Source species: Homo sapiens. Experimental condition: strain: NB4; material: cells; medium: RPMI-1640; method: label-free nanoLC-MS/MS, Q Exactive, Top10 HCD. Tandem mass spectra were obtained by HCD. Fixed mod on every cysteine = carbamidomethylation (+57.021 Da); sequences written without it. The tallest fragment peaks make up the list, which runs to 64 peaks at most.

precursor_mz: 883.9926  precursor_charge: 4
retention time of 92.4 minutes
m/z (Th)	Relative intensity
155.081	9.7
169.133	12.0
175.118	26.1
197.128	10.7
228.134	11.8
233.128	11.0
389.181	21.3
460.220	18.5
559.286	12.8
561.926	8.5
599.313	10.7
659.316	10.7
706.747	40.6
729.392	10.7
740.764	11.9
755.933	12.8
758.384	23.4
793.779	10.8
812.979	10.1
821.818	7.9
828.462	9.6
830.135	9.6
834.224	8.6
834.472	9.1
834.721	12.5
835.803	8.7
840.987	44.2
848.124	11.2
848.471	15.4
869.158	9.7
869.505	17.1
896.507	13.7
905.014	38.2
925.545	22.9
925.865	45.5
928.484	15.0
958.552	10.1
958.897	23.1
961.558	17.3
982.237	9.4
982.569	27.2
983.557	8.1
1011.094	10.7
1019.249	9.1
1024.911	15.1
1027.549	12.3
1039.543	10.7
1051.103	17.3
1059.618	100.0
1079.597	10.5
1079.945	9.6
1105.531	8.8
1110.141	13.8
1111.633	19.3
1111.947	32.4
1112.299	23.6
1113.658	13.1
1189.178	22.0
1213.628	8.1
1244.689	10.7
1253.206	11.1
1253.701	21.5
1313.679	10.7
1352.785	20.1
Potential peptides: {"AGAPYQAVGLVQGTTPVLQGLNGAVFRPEVPLRR picked at isotope +1": 0.85}
Formula: C159H259N47O44; Share of listed intensity explained: 60%; Backbone bonds with an ion: 16 of 33; From protein: D-3-phosphoglycerate dehydrogenase (PHGDH, O43175); Residues: 428-461; Precursor neutral mass: 3531.941 Da (M+1 peak); Residues the ladder does not order: A1-A3, P4-Y5, G9-L10, G13-T14, G20-L21, N22-R33
Peak assignments: PV-CO internal 169.133; y1 175.118; PV internal 197.128; VQ internal 228.134; PYQ internal 389.181; b5 460.220; PYQAV internal 559.286; b7 659.316; y19+++ 706.747; y13++ 755.933; b8 758.384; y23+++ 835.803; y15++ 840.987; y16-NH3++ 896.507; y16++ 905.014; b10 928.484; y27+++ 958.552; y17++ 961.558; y28+++ 982.237; y28+++ iso1 982.569; y18++ 1011.094; y29+++ 1024.911; b11 1027.549; y19-NH3++ 1051.103; y19++ 1059.618; y20++ 1110.141; y31+++ 1111.633; y22++ 1189.178; y23-NH3++ 1244.689; y23++ 1253.206; y23++ iso1 1253.701; b14 1313.679